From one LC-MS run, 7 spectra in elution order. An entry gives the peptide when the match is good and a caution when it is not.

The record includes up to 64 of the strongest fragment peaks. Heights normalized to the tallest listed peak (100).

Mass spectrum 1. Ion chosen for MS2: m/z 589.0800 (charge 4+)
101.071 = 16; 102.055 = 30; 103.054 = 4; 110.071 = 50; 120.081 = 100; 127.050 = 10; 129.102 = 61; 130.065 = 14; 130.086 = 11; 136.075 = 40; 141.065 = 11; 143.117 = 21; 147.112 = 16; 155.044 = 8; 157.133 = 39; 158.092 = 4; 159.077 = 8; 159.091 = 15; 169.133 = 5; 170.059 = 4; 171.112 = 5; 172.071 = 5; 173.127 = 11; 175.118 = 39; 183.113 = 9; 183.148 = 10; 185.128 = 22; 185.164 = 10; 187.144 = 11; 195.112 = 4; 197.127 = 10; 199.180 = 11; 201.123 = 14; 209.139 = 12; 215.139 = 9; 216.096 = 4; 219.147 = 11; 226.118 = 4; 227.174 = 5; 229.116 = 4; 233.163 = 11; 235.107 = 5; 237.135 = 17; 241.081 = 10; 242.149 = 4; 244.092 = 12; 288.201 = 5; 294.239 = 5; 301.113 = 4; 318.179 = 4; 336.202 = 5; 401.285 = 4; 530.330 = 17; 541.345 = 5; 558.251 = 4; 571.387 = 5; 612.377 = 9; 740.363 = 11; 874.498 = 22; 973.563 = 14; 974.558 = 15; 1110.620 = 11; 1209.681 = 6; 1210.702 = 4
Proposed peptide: IALGNEEGLFVVHVTKDEIIR picked at isotope +1, probability 0.90
Peak annotations:
101.071 = 16 (?); 102.055 = 30 (E immonium); 103.054 = 4 (?); 110.071 = 50 (H immonium); 120.081 = 100 (F immonium); 127.050 = 10 (?); 129.102 = 61 (?); 130.065 = 14 (?); 130.086 = 11 (?); 136.075 = 40 (?); 141.065 = 11 (?); 143.117 = 21 (?); 147.112 = 16 (?); 155.044 = 8 (?); 157.133 = 39 (a2); 158.092 = 4 (y1-NH3); 159.077 = 8 (?); 159.091 = 15 (?); 169.133 = 5 (?); 170.059 = 4 (?); 171.112 = 5 (?); 172.071 = 5 (?); 173.127 = 11 (?); 175.118 = 39 (y1); 183.113 = 9 (?); 183.148 = 10 (?); 185.128 = 22 (b2); 185.164 = 10 (?); 187.144 = 11 (?); 195.112 = 4 (?); 197.127 = 10 (?); 199.180 = 11 (?); 201.123 = 14 (?); 209.139 = 12 (?); 215.139 = 9 (?); 216.096 = 4 (?); 219.147 = 11 (?); 226.118 = 4 (?); 227.174 = 5 (?); 229.116 = 4 (?); 233.163 = 11 (?); 235.107 = 5 (?); 237.135 = 17 (?); 241.081 = 10 (?); 242.149 = 4 (int. ALG); 244.092 = 12 (?); 288.201 = 5 (y2); 294.239 = 5 (?); 301.113 = 4 (int. GNE); 318.179 = 4 (int. GLF); 336.202 = 5 (int. VVH); 401.285 = 4 (y3); 530.330 = 17 (y4); 541.345 = 5 (?); 558.251 = 4 (?); 571.387 = 5 (?); 612.377 = 9 (?); 740.363 = 11 (?); 874.498 = 22 (y7); 973.563 = 14 (y8); 974.558 = 15 (y8 isotope); 1110.620 = 11 (y9); 1209.681 = 6 (y10); 1210.702 = 4 (?)

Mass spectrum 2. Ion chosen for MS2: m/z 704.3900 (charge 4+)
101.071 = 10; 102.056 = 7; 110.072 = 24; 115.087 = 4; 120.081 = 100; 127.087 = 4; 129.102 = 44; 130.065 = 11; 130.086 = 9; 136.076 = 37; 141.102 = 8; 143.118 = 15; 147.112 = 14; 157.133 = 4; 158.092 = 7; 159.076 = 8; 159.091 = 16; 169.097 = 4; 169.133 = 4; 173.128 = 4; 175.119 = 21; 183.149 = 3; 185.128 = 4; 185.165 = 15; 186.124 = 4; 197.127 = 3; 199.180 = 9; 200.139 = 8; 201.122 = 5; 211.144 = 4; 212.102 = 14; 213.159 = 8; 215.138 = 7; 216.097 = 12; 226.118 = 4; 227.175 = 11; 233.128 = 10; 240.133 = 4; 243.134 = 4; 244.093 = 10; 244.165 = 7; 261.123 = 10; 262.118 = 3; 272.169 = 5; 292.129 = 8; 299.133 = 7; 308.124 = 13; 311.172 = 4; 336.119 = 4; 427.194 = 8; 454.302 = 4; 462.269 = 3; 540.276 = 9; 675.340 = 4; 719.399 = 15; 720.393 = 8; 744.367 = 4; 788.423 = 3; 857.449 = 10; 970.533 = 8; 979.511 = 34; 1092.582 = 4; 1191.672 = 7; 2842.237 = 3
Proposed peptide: KQEWTAIIPN(+0.98)SQLIVIPYPHNVPR, probability 0.40; else KQEWTAIIPNSQ(+0.98)LIVIPYPHNVPR, probability 0.30; else KQEWTAIIPNSQLIVIPYPHNVPR picked at isotope +1, probability 0.20
Peak annotations under the best match:
101.071 = 10 (Q immonium); 102.056 = 7 (E immonium); 110.072 = 24 (H immonium); 115.087 = 4 (?); 120.081 = 100 (b2-H2O++); 127.087 = 4 (?); 129.102 = 44 (?); 130.065 = 11 (?); 130.086 = 9 (?); 136.076 = 37 (Y immonium); 141.102 = 8 (?); 143.118 = 15 (?); 147.112 = 14 (?); 157.133 = 4 (int. AI-CO); 158.092 = 7 (y1-NH3); 159.076 = 8 (?); 159.091 = 16 (W immonium); 169.097 = 4 (?); 169.133 = 4 (int. VP-CO); 173.128 = 4 (?); 175.119 = 21 (y1); 183.149 = 3 (int. IP-CO); 185.128 = 4 (int. AI); 185.165 = 15 (int. IV-CO); 186.124 = 4 (y3++); 197.127 = 3 (int. VP); 199.180 = 9 (int. II-CO); 200.139 = 8 (?); 201.122 = 5 (?); 211.144 = 4 (int. IP); 212.102 = 14 (?); 213.159 = 8 (int. IV); 215.138 = 7 (?); 216.097 = 12 (int. SQ); 226.118 = 4 (?); 227.175 = 11 (int. II); 233.128 = 10 (int. PY-CO); 240.133 = 4 (b2-NH3); 243.134 = 4 (?); 244.093 = 10 (?); 244.165 = 7 (?); 261.123 = 10 (int. PY); 262.118 = 3 (?); 272.169 = 5 (y2); 292.129 = 8 (?); 299.133 = 7 (?); 308.124 = 13 (?); 311.172 = 4 (int. NVP); 336.119 = 4 (?); 427.194 = 8 (?); 454.302 = 4 (int. QLIV); 462.269 = 3 (?); 540.276 = 9 (?); 675.340 = 4 (?); 719.399 = 15 (y6); 720.393 = 8 (?); 744.367 = 4 (b6); 788.423 = 3 (?); 857.449 = 10 (b7); 970.533 = 8 (b8); 979.511 = 34 (y8); 1092.582 = 4 (y9); 1191.672 = 7 (y10); 2842.237 = 3 (?)

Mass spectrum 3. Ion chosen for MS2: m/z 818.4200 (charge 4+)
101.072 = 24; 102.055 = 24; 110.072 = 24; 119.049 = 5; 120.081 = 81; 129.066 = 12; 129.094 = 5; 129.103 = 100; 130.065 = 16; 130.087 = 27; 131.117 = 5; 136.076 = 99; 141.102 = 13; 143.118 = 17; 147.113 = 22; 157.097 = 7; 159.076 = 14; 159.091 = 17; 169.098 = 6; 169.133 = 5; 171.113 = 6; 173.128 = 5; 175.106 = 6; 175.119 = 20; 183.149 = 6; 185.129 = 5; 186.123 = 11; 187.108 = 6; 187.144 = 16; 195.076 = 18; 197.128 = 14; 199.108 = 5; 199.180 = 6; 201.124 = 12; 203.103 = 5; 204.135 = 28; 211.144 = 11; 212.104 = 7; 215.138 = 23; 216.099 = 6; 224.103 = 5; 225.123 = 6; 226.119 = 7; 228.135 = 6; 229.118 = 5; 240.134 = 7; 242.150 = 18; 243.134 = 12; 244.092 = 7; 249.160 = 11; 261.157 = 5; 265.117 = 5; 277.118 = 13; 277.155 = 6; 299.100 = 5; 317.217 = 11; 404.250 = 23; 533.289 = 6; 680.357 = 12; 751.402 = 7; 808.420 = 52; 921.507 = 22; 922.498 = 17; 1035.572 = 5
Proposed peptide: TTKNEEENEKEKELQLEYLLGAFESLGK picked at isotope +1, probability 0.85
Peak annotations:
101.072 = 24 (Q immonium); 102.055 = 24 (E immonium); 110.072 = 24 (?); 119.049 = 5 (?); 120.081 = 81 (F immonium); 129.066 = 12 (int. GA); 129.094 = 5 (?); 129.103 = 100 (y1-H2O); 130.065 = 16 (?); 130.087 = 27 (y1-NH3); 131.117 = 5 (?); 136.076 = 99 (Y immonium); 141.102 = 13 (?); 143.118 = 17 (int. LG-CO); 147.113 = 22 (y1); 157.097 = 7 (b3-H2O++); 159.076 = 14 (?); 159.091 = 17 (?); 169.098 = 6 (?); 169.133 = 5 (?); 171.113 = 6 (int. LG); 173.128 = 5 (int. SL-CO); 175.106 = 6 (a2); 175.119 = 20 (?); 183.149 = 6 (?); 185.129 = 5 (?); 186.123 = 11 (y2-H2O); 187.108 = 6 (y2-NH3); 187.144 = 16 (?); 195.076 = 18 (?); 197.128 = 14 (?); 199.108 = 5 (?); 199.180 = 6 (?); 201.124 = 12 (int. SL); 203.103 = 5 (b2); 204.135 = 28 (y2); 211.144 = 11 (?); 212.104 = 7 (?); 215.138 = 23 (int. EL-CO); 216.099 = 6 (int. NE-CO); 224.103 = 5 (?); 225.123 = 6 (int. EL-H2O); 226.119 = 7 (?); 228.135 = 6 (?); 229.118 = 5 (?); 240.134 = 7 (?); 242.150 = 18 (int. LQ); 243.134 = 12 (int. EL); 244.092 = 7 (int. NE); 249.160 = 11 (int. YL-CO); 261.157 = 5 (?); 265.117 = 5 (?); 277.118 = 13 (int. FE); 277.155 = 6 (int. YL); 299.100 = 5 (?); 317.217 = 11 (y3); 404.250 = 23 (y4); 533.289 = 6 (y5); 680.357 = 12 (y6); 751.402 = 7 (y7); 808.420 = 52 (y8); 921.507 = 22 (y9); 922.498 = 17 (?); 1035.572 = 5 (?)

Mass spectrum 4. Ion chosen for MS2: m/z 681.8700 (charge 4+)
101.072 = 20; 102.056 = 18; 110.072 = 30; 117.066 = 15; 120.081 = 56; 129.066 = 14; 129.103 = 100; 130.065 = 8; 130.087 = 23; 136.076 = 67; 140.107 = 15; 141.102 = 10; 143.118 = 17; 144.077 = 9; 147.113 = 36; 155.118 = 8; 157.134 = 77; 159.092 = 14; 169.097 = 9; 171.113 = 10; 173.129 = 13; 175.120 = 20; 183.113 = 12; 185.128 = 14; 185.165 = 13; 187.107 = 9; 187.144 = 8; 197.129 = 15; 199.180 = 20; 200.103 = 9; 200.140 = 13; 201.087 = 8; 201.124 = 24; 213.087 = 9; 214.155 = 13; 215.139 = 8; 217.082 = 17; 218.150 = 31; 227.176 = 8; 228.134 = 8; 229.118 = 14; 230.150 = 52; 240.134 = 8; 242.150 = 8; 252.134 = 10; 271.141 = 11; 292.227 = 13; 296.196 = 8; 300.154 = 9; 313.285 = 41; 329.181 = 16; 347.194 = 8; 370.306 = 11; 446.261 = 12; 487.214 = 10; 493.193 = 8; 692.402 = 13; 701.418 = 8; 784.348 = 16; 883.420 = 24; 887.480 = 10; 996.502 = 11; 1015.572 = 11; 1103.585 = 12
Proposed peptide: YKEEYAVLISEAQAIKADLAAVEAK picked at isotope +1, probability 0.90
Peak annotations:
101.072 = 20 (Q immonium); 102.056 = 18 (E immonium); 110.072 = 30 (?); 117.066 = 15 (?); 120.081 = 56 (?); 129.066 = 14 (?); 129.103 = 100 (y1-H2O); 130.065 = 8 (?); 130.087 = 23 (y1-NH3); 136.076 = 67 (Y immonium); 140.107 = 15 (?); 141.102 = 10 (?); 143.118 = 17 (?); 144.077 = 9 (?); 147.113 = 36 (y1); 155.118 = 8 (?); 157.134 = 77 (?); 159.092 = 14 (?); 169.097 = 9 (?); 171.113 = 10 (?); 173.129 = 13 (?); 175.120 = 20 (?); 183.113 = 12 (?); 185.128 = 14 (?); 185.165 = 13 (?); 187.107 = 9 (?); 187.144 = 8 (?); 197.129 = 15 (?); 199.180 = 20 (?); 200.103 = 9 (?); 200.140 = 13 (y2-H2O); 201.087 = 8 (?); 201.124 = 24 (y2-NH3); 213.087 = 9 (?); 214.155 = 13 (?); 215.139 = 8 (?); 217.082 = 17 (?); 218.150 = 31 (y2); 227.176 = 8 (?); 228.134 = 8 (?); 229.118 = 14 (?); 230.150 = 52 (?); 240.134 = 8 (?); 242.150 = 8 (int. AAV); 252.134 = 10 (?); 271.141 = 11 (int. AQA); 292.227 = 13 (?); 296.196 = 8 (?); 300.154 = 9 (int. ADL); 313.285 = 41 (?); 329.181 = 16 (y3-H2O); 347.194 = 8 (y3); 370.306 = 11 (?); 446.261 = 12 (y4); 487.214 = 10 (?); 493.193 = 8 (int. EEYA); 692.402 = 13 (?); 701.418 = 8 (y7); 784.348 = 16 (b6); 883.420 = 24 (b7); 887.480 = 10 (y9); 996.502 = 11 (b8); 1015.572 = 11 (y10); 1103.585 = 12 (?)

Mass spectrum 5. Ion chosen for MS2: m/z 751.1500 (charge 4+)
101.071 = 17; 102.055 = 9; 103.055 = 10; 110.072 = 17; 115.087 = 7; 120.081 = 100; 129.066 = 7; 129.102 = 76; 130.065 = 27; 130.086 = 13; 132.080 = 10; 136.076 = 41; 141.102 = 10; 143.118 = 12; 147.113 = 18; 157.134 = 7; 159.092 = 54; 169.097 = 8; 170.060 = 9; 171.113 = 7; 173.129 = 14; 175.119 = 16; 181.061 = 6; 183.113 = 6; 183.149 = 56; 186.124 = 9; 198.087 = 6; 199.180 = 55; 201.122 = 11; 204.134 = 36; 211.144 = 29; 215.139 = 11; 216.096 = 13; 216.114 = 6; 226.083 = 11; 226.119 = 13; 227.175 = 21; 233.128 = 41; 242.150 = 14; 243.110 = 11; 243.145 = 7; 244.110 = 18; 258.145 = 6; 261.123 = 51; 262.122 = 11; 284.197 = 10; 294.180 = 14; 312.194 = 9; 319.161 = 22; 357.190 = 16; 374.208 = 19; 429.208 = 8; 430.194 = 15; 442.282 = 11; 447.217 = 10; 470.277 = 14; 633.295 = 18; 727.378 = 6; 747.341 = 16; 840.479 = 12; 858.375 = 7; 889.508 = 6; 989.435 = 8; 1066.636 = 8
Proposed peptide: LLGWIQNKIPYLPITNFNQNWQDGK picked at isotope +1, probability 0.90
Peak annotations:
101.071 = 17 (Q immonium); 102.055 = 9 (?); 103.055 = 10 (?); 110.072 = 17 (?); 115.087 = 7 (?); 120.081 = 100 (F immonium); 129.066 = 7 (?); 129.102 = 76 (y1-H2O); 130.065 = 27 (?); 130.086 = 13 (y1-NH3); 132.080 = 10 (?); 136.076 = 41 (Y immonium); 141.102 = 10 (?); 143.118 = 12 (int. LG-CO); 147.113 = 18 (y1); 157.134 = 7 (?); 159.092 = 54 (W immonium); 169.097 = 8 (?); 170.060 = 9 (?); 171.113 = 7 (int. LG); 173.129 = 14 (?); 175.119 = 16 (?); 181.061 = 6 (?); 183.113 = 6 (?); 183.149 = 56 (int. IP-CO); 186.124 = 9 (y2-H2O); 198.087 = 6 (int. TN-H2O); 199.180 = 55 (a2); 201.122 = 11 (?); 204.134 = 36 (y2); 211.144 = 29 (int. IP); 215.139 = 11 (int. IT); 216.096 = 13 (int. TN); 216.114 = 6 (?); 226.083 = 11 (?); 226.119 = 13 (?); 227.175 = 21 (b2); 233.128 = 41 (int. PY-CO); 242.150 = 14 (int. IQ); 243.110 = 11 (int. QN); 243.145 = 7 (int. NK); 244.110 = 18 (?); 258.145 = 6 (?); 261.123 = 51 (int. PY); 262.122 = 11 (?); 284.197 = 10 (b3); 294.180 = 14 (?); 312.194 = 9 (?); 319.161 = 22 (y3); 357.190 = 16 (int. LGW); 374.208 = 19 (int. IPY); 429.208 = 8 (y4-H2O); 430.194 = 15 (y4-NH3); 442.282 = 11 (a4); 447.217 = 10 (y4); 470.277 = 14 (b4); 633.295 = 18 (y5); 727.378 = 6 (?); 747.341 = 16 (y6); 840.479 = 12 (?); 858.375 = 7 (y7-NH3); 889.508 = 6 (?); 989.435 = 8 (y8); 1066.636 = 8 (b9)

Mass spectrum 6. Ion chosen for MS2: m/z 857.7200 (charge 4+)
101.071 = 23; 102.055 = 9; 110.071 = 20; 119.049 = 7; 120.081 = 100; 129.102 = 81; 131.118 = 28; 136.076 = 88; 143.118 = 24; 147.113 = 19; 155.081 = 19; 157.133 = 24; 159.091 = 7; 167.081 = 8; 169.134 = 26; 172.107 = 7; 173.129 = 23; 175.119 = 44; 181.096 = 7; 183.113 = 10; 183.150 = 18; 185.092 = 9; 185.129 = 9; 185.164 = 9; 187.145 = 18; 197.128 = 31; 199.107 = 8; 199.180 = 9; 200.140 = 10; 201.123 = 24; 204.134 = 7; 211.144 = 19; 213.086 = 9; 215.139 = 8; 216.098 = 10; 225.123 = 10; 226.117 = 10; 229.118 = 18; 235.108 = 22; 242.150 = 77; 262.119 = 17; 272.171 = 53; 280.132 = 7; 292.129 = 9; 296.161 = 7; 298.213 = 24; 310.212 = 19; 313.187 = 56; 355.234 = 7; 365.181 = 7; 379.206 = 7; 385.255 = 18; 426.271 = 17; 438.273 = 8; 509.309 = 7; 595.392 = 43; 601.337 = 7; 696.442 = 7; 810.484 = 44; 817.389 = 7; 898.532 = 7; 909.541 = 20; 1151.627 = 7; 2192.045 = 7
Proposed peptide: LQALIYPVLQALDFNTPSYQQNVNTPILPR picked at isotope +1, probability 0.85
Peak annotations:
101.071 = 23 (Q immonium); 102.055 = 9 (?); 110.071 = 20 (?); 119.049 = 7 (?); 120.081 = 100 (F immonium); 129.102 = 81 (?); 131.118 = 28 (?); 136.076 = 88 (Y immonium); 143.118 = 24 (?); 147.113 = 19 (?); 155.081 = 19 (?); 157.133 = 24 (int. AL-CO); 159.091 = 7 (?); 167.081 = 8 (int. PS-H2O); 169.134 = 26 (int. PV-CO); 172.107 = 7 (?); 173.129 = 23 (?); 175.119 = 44 (y1); 181.096 = 7 (int. TP-H2O); 183.113 = 10 (?); 183.150 = 18 (int. PI-CO); 185.092 = 9 (int. PS); 185.129 = 9 (int. AL); 185.164 = 9 (?); 187.145 = 18 (?); 197.128 = 31 (int. PV); 199.107 = 8 (int. TP); 199.180 = 9 (?); 200.140 = 10 (?); 201.123 = 24 (int. LD-CO); 204.134 = 7 (?); 211.144 = 19 (int. PI); 213.086 = 9 (?); 215.139 = 8 (?); 216.098 = 10 (int. NT); 225.123 = 10 (b2-NH3); 226.117 = 10 (?); 229.118 = 18 (int. LD); 235.108 = 22 (?); 242.150 = 77 (b2); 262.119 = 17 (int. FN); 272.171 = 53 (y2); 280.132 = 7 (?); 292.129 = 9 (int. YQ); 296.161 = 7 (b3-NH3); 298.213 = 24 (int. ALI); 310.212 = 19 (int. PVL); 313.187 = 56 (b3); 355.234 = 7 (?); 365.181 = 7 (?); 379.206 = 7 (?); 385.255 = 18 (y3); 426.271 = 17 (b4); 438.273 = 8 (int. PVLQ); 509.309 = 7 (int. PVLQA); 595.392 = 43 (y5); 601.337 = 7 (?); 696.442 = 7 (y6); 810.484 = 44 (y7); 817.389 = 7 (?); 898.532 = 7 (b8); 909.541 = 20 (?); 1151.627 = 7 (?); 2192.045 = 7 (?)

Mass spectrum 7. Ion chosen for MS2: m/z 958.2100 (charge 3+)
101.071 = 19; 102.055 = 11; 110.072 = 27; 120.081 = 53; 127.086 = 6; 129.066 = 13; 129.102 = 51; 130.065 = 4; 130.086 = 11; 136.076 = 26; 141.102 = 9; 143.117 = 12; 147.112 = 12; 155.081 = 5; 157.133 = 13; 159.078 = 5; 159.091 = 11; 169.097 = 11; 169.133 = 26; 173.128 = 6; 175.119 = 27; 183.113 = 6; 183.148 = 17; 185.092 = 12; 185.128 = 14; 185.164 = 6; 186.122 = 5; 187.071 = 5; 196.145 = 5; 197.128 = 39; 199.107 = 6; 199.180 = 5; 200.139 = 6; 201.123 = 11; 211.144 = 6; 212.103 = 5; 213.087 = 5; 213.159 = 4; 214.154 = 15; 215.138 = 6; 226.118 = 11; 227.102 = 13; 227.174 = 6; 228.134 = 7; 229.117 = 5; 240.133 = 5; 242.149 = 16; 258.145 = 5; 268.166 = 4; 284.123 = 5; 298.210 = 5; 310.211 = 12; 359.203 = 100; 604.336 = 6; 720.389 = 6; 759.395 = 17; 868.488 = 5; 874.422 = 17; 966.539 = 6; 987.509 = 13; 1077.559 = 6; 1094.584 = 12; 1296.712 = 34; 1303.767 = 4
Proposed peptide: QIGSVIRNPEILAIAPVLLDALTDPSR picked at isotope +1, probability 0.50; else QIGSVIRN(+0.98)PEILAIAPVLLDALTDPSR, probability 0.35
A deamidated peptide is hard to tell from a heavier isotope of the unmodified one.
Peak annotations under the best match:
101.071 = 19 (a1); 102.055 = 11 (E immonium); 110.072 = 27 (?); 120.081 = 53 (?); 127.086 = 6 (?); 129.066 = 13 (?); 129.102 = 51 (?); 130.065 = 4 (?); 130.086 = 11 (?); 136.076 = 26 (?); 141.102 = 9 (?); 143.117 = 12 (?); 147.112 = 12 (?); 155.081 = 5 (?); 157.133 = 13 (?); 159.078 = 5 (?); 159.091 = 11 (?); 169.097 = 11 (?); 169.133 = 26 (?); 173.128 = 6 (?); 175.119 = 27 (y1); 183.113 = 6 (?); 183.148 = 17 (?); 185.092 = 12 (?); 185.128 = 14 (?); 185.164 = 6 (?); 186.122 = 5 (?); 187.071 = 5 (?); 196.145 = 5 (?); 197.128 = 39 (?); 199.107 = 6 (?); 199.180 = 5 (?); 200.139 = 6 (?); 201.123 = 11 (?); 211.144 = 6 (?); 212.103 = 5 (?); 213.087 = 5 (?); 213.159 = 4 (?); 214.154 = 15 (a2); 215.138 = 6 (?); 226.118 = 11 (?); 227.102 = 13 (?); 227.174 = 6 (?); 228.134 = 7 (?); 229.117 = 5 (?); 240.133 = 5 (int. IGS-H2O); 242.149 = 16 (b2); 258.145 = 5 (int. IGS); 268.166 = 4 (int. APV); 284.123 = 5 (?); 298.210 = 5 (int. ILA); 310.211 = 12 (int. PVL); 359.203 = 100 (y3); 604.336 = 6 (b11++); 720.389 = 6 (?); 759.395 = 17 (y7); 868.488 = 5 (b8); 874.422 = 17 (y8); 966.539 = 6 (?); 987.509 = 13 (y9); 1077.559 = 6 (b10-NH3); 1094.584 = 12 (b10); 1296.712 = 34 (y12); 1303.767 = 4 (?)

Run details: Source species: Homo sapiens. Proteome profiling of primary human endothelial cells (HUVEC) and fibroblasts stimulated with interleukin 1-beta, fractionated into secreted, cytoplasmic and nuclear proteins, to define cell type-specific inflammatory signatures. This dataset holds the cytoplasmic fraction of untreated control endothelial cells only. Proteins were proteolysed with trypsin. Which fragmentation method? HCD.